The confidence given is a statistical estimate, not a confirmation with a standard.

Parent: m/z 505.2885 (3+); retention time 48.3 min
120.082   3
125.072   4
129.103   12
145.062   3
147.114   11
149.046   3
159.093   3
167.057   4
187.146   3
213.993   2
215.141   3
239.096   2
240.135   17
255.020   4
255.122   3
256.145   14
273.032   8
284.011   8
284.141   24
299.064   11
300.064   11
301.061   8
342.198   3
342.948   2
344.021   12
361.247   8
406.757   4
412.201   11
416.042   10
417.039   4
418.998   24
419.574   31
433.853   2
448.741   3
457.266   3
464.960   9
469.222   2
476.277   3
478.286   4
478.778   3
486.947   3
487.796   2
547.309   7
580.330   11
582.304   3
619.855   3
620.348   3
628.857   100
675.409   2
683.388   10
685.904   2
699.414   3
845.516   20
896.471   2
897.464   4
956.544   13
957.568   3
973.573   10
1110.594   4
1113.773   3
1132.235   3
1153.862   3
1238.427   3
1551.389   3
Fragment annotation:
y11++	628.857
y11+++	419.574
int(PW)	284.141
y8	845.516
b3-H2O	240.135
int(PW-CO)	256.145
y9-NH3	956.544
y1-H2O	129.103
y10++	580.330
int(PWQ)	412.201
y1	147.114
y9	973.573
y3	361.247
y5	547.309
y9-H2O++	478.286
y11-NH3++	620.348
int(TL-CO)	187.146
int(PWQGL)	582.304
y4	476.277
int(TL)	215.141
b2	145.062
y11-H2O++	619.855
y9-NH3++	478.778
y12+++	457.266
imm W	159.093
y6	675.409
int(PWQG)	469.222
ID: GSLPWQGLKADTLK (99%)
Modifications: none
Chemical formula: C69H112N18O20
Precursor neutral mass: 1512.844 Da
Residues whose order the peaks leave open: G1-S2, G7-L8, T12-L13

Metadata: Species: Homo sapiens. The protease used was trypsin. Fragment ions were generated by HCD.